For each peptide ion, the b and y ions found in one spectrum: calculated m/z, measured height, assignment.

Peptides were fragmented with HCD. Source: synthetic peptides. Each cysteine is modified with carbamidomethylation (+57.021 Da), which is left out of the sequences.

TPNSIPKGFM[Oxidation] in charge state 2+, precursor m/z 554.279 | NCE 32
166.0532	160	y1
199.1077	190	b2
298.1490	20	y5^2+
313.1216	30	y2
313.1506	30	b3
370.1431	40	y3
400.1827	100	b4
455.2286	10	y8^2+
471.7558	70	b9^2+
498.2381	40	y4
503.7549	400	y9^2+
513.2667	80	b5
595.2908	999	y5
708.3749	120	y6
795.4069	180	y7
909.4499	200	y8
942.5043	20	b9
1006.5026	20	y9

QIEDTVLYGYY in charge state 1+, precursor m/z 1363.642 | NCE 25
242.1499	90	b2
345.1445	60	y2
371.1925	80	b3
486.2195	150	b4
565.2293	110	y4
587.2672	300	b5
678.3134	210	y5
686.3356	999	b6
777.3818	120	y6
799.4196	889	b7
962.4829	689	b8
1019.5044	460	b9
1122.4990	40	y9
1182.5677	360	b10

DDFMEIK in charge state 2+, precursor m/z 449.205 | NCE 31
147.1128	709	y1
231.0612	509	b2
260.1969	939	y2
334.1778	60	y5^2+
378.1296	170	b3
389.2395	300	y3
520.2800	999	y4
667.3484	829	y5
782.3753	100	y6

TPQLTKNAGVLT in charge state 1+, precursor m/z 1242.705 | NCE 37
199.1077	280	b2
327.1663	819	b3
440.2504	999	b4
541.2980	320	b5
669.3930	170	b6
702.4145	120	y7
783.4359	160	b7
803.4622	60	y8
854.4730	140	b8
911.4945	80	b9
1010.5629	70	b10

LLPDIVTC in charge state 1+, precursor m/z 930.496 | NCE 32
179.0485	390	y1
227.1754	420	b2
280.0962	829	y2
379.1646	300	y3
439.2551	889	b4
492.2487	90	y4
552.3392	529	b5
651.4076	200	b6
704.3284	999	y6
752.4553	80	b7

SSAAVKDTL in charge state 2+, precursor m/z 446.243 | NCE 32
132.1019	229	y1
175.0713	645	b2
233.1496	73	y2
246.1084	281	b3
288.1736	21	y5^2+
317.1456	208	b4
330.1716	62	b7^2+
348.1765	31	y3
359.2107	21	y7^2+
416.2140	52	b5
476.2715	999	y4
575.3399	770	y5
646.3770	677	y6
659.3359	94	b7
717.4141	437	y7
760.3835	83	b8
804.4462	52	y8

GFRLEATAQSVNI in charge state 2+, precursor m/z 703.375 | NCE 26
132.1019	50	y1
205.0972	40	b2
246.1448	829	y2
345.2133	70	y3
361.1983	60	b3
423.7271	60	b8^2+
432.2453	70	y4
487.7563	180	b9^2+
531.2723	430	b10^2+
560.3038	70	y5
603.3250	180	b5
637.8280	100	b12^2+
674.3621	170	b6
732.3887	50	y7
775.4097	280	b7
846.4468	450	b8
974.5054	589	b9
1061.5375	360	b10
1160.6058	999	b11
1274.6488	60	b12

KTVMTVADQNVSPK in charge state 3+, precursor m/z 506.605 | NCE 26
147.1128	80	y1
230.1499	20	b2
244.1656	390	y2
272.6581	10	y5^2+
281.1569	20	b5^2+
329.2183	70	b3
330.6911	60	b6^2+
331.1976	659	y3
336.6874	70	y6^2+
366.2097	50	b7^2+
394.2009	150	y7^2+
423.7231	50	b8^2+
429.7194	190	y8^2+
430.2660	240	y4
460.2588	190	b4
479.2536	50	y9^2+
487.7524	20	b9^2+
529.7775	10	y10^2+
544.3090	619	y5
544.7739	220	b10^2+
561.3065	929	b5
594.3081	60	b11^2+
637.8241	40	b12^2+
660.3749	999	b6
672.3675	400	y6
686.3505	20	b13^2+
731.4120	230	b7
787.3945	869	y7
846.4390	140	b8
858.4316	859	y8
957.5000	50	y9
974.4976	70	b9
1058.5476	10	y10
1088.5405	90	b10

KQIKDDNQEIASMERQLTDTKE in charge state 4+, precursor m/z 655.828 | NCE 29
148.0604	515	y1
257.1608	121	b2
276.1554	303	y2
364.7005	61	b6^2+
370.2449	333	b3
377.2031	696	y3
421.7220	151	b7^2+
485.7513	151	b8^2+
492.2300	61	y4
495.7644	30	y8^2+
498.3398	30	b4
507.9241	30	y13^3+
550.2725	484	b9^2+
560.2856	61	y9^2+
593.2777	91	y5
606.8146	272	b10^2+
625.8059	61	y10^2+
638.9828	61	b16^3+
642.3331	151	b11^2+
669.3219	424	y11^2+
704.8405	999	y12^2+
706.3618	61	y6
710.3600	91	b18^3+
728.3937	121	b6
748.7023	151	b19^3+
751.0217	61	y19^3+
751.3694	121	b13^2+
761.3825	757	y13^2+
782.3849	91	b20^3+
788.7164	91	y20^3+
825.9038	454	y14^2+
831.4026	182	y21^3+
842.4366	969	b7
889.9331	91	y15^2+
1061.9814	61	y18^2+
1099.5378	121	b9
1122.5499	61	b19^2+

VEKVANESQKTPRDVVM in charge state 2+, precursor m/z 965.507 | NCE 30
229.1183	120	b2
357.2133	320	b3
456.2816	639	b4
527.3188	270	b5
716.3760	999	y6
737.8696	170	y13^2+
770.4043	130	b7
787.4037	250	y14^2+
791.9128	340	b14^2+
817.4236	519	y7
841.4470	330	b15^2+
851.4512	719	y15^2+
890.9813	490	b16^2+
915.9725	120	y16^2+
945.5186	210	y8
1073.5771	150	y9
1113.5898	200	b10
1160.6093	440	y10
1214.6376	210	b11
1289.6519	180	y11
1403.6947	310	y12
1474.7318	649	y13
1573.8003	240	y14

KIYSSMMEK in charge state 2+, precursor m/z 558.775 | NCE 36
147.1128	593	y1
242.1863	94	b2
276.1554	250	y2
407.1959	343	y3
538.2364	156	y4
625.2684	187	y5
710.3542	94	b6
712.3004	375	y6
875.3638	999	y7
988.4478	343	y8

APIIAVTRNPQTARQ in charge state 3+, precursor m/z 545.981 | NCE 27
147.0764	20	y1
169.0972	330	b2
282.1812	310	b3
350.6905	60	y6^2+
395.2653	150	b4
411.7634	10	b8^2+
466.3024	60	b5
468.7849	20	b9^2+
475.2623	30	y4
485.7625	40	y8^2+
536.2863	170	y9^2+
565.3708	20	b6
585.8206	360	y10^2+
621.3391	999	y11^2+
677.8811	909	y12^2+
700.3737	20	y6
734.4232	410	y13^2+
782.9495	40	y14^2+
936.5625	10	b9

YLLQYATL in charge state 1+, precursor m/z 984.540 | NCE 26
277.1547	819	b2
390.2387	440	b3
518.2973	999	b4
595.3086	380	y5
681.3607	889	b5
708.3926	150	y6
752.3978	629	b6
853.4454	529	b7

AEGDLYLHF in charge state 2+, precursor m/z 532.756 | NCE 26
166.0863	40	y1
201.0870	539	b2
258.1085	50	b3
303.1452	170	y2
373.1354	70	b4
416.2292	110	y3
450.2165	20	b8^2+
486.2195	30	b5
497.2375	40	y8^2+
579.2925	200	y4
649.2828	10	b6
692.3766	140	y5
807.4036	70	y6
864.4250	999	y7
899.4258	20	b8
993.4677	40	y8